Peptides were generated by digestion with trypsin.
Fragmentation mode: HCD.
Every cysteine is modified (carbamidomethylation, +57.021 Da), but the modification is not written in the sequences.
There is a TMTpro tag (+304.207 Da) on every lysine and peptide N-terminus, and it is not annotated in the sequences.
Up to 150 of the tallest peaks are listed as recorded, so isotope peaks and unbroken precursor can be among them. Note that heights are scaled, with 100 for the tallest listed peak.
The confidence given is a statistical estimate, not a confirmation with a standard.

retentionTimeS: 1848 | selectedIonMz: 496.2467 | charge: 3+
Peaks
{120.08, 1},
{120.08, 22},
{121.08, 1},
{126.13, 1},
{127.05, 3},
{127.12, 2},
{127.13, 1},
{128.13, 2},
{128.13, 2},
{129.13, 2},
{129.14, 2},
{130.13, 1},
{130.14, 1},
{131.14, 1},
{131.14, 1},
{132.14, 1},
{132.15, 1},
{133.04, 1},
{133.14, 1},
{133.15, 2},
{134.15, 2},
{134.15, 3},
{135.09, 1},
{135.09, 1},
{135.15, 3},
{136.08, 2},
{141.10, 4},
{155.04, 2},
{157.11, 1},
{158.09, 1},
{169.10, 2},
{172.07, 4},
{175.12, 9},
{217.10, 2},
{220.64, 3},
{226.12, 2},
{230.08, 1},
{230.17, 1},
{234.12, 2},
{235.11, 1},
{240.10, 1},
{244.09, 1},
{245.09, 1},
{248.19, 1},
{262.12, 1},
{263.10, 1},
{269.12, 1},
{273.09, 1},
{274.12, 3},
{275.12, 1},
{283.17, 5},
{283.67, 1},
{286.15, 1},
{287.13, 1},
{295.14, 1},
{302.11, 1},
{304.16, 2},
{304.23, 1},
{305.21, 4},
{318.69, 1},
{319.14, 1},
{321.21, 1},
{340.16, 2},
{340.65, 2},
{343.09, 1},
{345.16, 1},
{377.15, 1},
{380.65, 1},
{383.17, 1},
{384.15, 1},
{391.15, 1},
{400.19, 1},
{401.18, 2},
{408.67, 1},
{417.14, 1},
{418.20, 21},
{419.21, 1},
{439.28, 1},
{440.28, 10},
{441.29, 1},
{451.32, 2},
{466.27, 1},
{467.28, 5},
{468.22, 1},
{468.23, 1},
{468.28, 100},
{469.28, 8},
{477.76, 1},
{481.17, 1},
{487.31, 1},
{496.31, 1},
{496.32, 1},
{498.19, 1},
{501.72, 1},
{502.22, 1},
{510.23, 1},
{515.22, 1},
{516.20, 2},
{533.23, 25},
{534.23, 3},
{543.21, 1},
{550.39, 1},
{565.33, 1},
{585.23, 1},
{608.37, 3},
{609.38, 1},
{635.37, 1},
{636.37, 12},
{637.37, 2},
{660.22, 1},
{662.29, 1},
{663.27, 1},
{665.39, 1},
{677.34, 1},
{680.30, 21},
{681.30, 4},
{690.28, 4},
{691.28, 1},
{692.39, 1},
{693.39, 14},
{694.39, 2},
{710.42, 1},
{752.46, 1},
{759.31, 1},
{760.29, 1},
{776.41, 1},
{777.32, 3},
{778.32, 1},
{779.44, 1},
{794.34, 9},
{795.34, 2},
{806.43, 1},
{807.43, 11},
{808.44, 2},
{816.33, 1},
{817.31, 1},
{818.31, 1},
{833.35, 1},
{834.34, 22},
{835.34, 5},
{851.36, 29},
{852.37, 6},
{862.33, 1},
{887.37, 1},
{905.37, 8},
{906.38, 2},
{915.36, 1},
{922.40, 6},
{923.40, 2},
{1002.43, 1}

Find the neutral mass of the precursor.
Evaluating 3 × (m/z − 1.00728) gives 1485.718 Da.

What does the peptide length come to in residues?
The peptide is 10 residues long.

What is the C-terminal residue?
Residue: arginine (R).

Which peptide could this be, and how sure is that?
YPAGNFDNER, secure, 99%

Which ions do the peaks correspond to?
120.08: F immonium; 121.08: F immonium M+1; 126.13: reporter ion; 127.12: reporter ion; 127.13: reporter ion; 128.13: reporter ion; 128.13: reporter ion; 129.13: reporter ion; 129.14: reporter ion; 130.13: reporter ion; 130.14: reporter ion; 131.14: reporter ion; 131.14: reporter ion; 132.14: reporter ion; 132.15: reporter ion; 133.14: reporter ion; 133.15: reporter ion; 134.15: reporter ion; 134.15: reporter ion; 135.15: reporter ion; 136.08: Y immonium; 141.10: int(PA-CO); 157.11: y1-H2O; 158.09: y1-NH3; 169.10: int(PA); 172.07: int(GN); 175.12: y1; 226.12: int(PAG); 230.08: int(DN); 234.12: int(NF-CO); 235.11: int(FD-CO); 244.09: int(NE); 262.12: int(NF); 263.10: int(FD); 286.15: y2-H2O; 287.13: y2-NH3; 304.16: y2; 305.21: intact tag; 319.14: int(GNF); 340.16: int(PAGN); 340.65: y5²⁺; 377.15: int(NFD); 400.19: y3-H2O; 401.18: y3-NH3; 418.20: y3; 419.21: y3 M+1; 440.28: a1; 441.29: a1 M+1; 468.28: b1; 469.28: b1 M+1; 501.72: y9-NH3²⁺; 502.22: y9-NH3²⁺ M+1; 510.23: y9²⁺; 515.22: y4-H2O; 516.20: y4-NH3; 533.23: y4; 534.23: y4 M+1; 565.33: b2; 608.37: a3; 609.38: a3 M+1; 636.37: b3; 637.37: b3 M+1; 662.29: y5-H2O; 663.27: y5-NH3; 665.39: a4; 680.30: y5; 681.30: y5 M+1; 693.39: b4; 694.39: b4 M+1; 777.32: y6-NH3; 778.32: y6-NH3 M+1; 779.44: a5; 794.34: y6; 795.34: y6 M+1; 807.43: b5; 808.44: b5 M+1; 833.35: y7-H2O; 834.34: y7-NH3; 835.34: y7-NH3 M+1; 851.36: y7; 852.37: y7 M+1; 905.37: y8-NH3; 906.38: y8-NH3 M+1; 922.40: y8; 923.40: y8 M+1; 1002.43: y9-NH3

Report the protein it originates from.
Neurexin-2 (Nrxn2, E9Q7X7), residues 1250 to 1259 (other genes whose proteins hold it: 1).

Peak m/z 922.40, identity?
The peak at m/z 922.40 belongs to y8, i.e. the last 8 residues (AGNFDNER), charge 1+.